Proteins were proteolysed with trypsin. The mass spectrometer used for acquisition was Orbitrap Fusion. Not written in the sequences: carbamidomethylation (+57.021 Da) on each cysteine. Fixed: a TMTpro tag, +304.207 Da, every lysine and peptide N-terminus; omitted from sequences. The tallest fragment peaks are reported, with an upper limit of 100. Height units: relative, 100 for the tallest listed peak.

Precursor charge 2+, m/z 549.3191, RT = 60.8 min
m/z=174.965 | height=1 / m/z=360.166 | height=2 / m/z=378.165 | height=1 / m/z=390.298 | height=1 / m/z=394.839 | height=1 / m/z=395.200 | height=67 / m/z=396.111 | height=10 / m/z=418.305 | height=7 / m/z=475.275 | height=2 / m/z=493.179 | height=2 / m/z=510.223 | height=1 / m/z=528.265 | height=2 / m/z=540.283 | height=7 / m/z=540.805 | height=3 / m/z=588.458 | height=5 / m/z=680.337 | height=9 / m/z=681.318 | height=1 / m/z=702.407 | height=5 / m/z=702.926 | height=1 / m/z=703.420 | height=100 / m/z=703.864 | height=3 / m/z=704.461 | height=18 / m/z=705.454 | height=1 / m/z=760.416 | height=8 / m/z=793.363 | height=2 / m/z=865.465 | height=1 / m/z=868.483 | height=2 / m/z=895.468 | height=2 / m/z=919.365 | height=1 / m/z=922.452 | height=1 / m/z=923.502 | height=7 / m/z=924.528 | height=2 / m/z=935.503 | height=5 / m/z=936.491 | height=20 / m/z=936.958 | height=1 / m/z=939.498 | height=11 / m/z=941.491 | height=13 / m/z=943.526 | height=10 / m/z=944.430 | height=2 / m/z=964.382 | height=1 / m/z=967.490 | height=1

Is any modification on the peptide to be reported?
Negative.

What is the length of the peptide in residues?
7 residues in total.

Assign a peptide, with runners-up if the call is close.
  LGLDGYR - 0.98

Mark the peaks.
y3 (395.200), y4 (510.223), y6 (680.337), b4 (703.420), b6 (923.502), y3-NH3 (378.165), a1 (390.298), precursor-NH3++ (540.805)

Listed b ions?
b4 and b6.

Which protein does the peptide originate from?
Lysozyme C (LYZ, P30201), residues 33 to 39.

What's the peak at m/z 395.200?
m/z 395.200, ion y3, the last 3 residues (GYR), charge 1+.